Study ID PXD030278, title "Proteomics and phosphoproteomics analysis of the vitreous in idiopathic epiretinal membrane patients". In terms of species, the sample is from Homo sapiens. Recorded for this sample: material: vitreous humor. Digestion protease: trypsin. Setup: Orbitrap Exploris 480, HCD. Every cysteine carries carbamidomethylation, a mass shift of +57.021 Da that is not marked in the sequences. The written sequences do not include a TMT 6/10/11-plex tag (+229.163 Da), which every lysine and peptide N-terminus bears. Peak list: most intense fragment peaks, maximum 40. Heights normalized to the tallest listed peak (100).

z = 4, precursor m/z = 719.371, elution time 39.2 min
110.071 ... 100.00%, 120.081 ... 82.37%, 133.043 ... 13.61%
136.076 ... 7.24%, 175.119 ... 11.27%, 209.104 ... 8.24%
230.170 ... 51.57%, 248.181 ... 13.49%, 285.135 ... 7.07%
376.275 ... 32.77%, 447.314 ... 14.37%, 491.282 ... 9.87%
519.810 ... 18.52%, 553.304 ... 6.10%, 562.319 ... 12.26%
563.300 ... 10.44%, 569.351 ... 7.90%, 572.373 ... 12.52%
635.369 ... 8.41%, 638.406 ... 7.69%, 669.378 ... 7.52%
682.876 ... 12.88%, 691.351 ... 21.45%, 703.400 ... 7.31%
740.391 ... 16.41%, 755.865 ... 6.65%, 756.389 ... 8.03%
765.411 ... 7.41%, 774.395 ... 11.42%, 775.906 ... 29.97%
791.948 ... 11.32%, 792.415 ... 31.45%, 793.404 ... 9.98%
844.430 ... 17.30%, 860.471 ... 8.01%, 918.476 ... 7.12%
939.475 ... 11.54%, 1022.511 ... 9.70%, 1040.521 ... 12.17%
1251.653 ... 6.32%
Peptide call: FNAETFTFHADICTLSEKER
Est. probability: 0.99
Close rivals: nothing close
Mods: only the fixed ones
Matched intensity: 73%
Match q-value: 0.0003
Taxon: Homo sapiens
Specificity: one end was not made by the enzyme
Order not fixed by the main ion series: F1-N2, C13-E19
Fragment ions:
110.071 → immonium H
120.081 → immonium F
133.043 → immonium C(cam)
175.119 → y1
209.104 → int. HA
230.170 → whole tag
285.135 → int. FH
491.282 → b2
562.319 → b3
563.300 → y12³⁺
682.876 → y9²⁺
691.351 → b4
740.391 → y10²⁺
755.865 → b11²⁺
774.395 → b5-H2O
775.906 → y11²⁺
792.415 → b5
844.430 → y12²⁺
860.471 → y5-NH3
939.475 → b6
1022.511 → b7-H2O
1040.521 → b7
1251.653 → y8